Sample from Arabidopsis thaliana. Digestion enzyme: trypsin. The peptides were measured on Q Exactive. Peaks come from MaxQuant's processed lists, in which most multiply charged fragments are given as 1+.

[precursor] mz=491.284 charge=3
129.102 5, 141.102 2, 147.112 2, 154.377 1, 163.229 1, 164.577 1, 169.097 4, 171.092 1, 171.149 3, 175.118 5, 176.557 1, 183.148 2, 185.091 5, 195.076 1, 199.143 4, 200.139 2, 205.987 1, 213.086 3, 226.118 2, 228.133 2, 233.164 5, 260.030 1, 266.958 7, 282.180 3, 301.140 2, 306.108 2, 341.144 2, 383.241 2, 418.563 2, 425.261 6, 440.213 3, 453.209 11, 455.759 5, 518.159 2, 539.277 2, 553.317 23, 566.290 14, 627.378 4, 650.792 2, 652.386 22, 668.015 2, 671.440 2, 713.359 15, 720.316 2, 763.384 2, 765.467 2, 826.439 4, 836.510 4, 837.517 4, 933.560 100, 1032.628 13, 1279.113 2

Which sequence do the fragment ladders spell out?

The precursor sits at m/z 491.284 with charge 3+, so the neutral mass is 1470.830 Da.

y series | from C-terminus | start H2O + H+ (19.018):
y1 175.118: +156.100 = R
y3 425.261: +250.143 = a gap that could be H + L/I
y4 553.317: +128.056 = Q
y5 652.386: +99.069 = V
y6 765.467: +113.081 = L/I
y7 836.510: +71.043 = A
y8 933.560: +97.050 = P
y9 1032.628: +99.068 = V
From the last y ion to the intact peptide (MH+): 439.21 = an unresolved gap

b ladder, read from the N-terminal end, beginning with a proton (1.007):
b2 213.086: +212.079 = a gap that could be D + P
b3 341.144: +128.058 = Q
b4 440.213: +99.069 = V
b5 539.277: +99.064 = V

From these steps alone: <gap 212.079>QVVPALVQ<gap 250.143>R. Read L as L or I.

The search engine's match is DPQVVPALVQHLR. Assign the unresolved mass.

212.079 = DP (calculated 212.080)
250.143 = HL (calculated 250.143)
Calculated mass 1470.831 Da; observed 1470.830 Da.

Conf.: 99%
Identified fragments: 141.10 = PA-CO internal | 169.10 = PA internal | 171.15 = VV-CO internal | 175.12 = y1 | 185.09 = a2 | 195.08 = b2-H2O | 199.14 = VV internal | 200.14 = QV-CO internal | 213.09 = b2 | 226.12 = PQ internal | 228.13 = QV internal | 282.18 = PAL internal | 341.14 = b3 | 383.24 = y6++ | 425.26 = y3 | 440.21 = b4 | 539.28 = b5 | 553.32 = y4 | 652.39 = y5 | 765.47 = y6 | 836.51 = y7 | 933.56 = y8 | 1032.63 = y9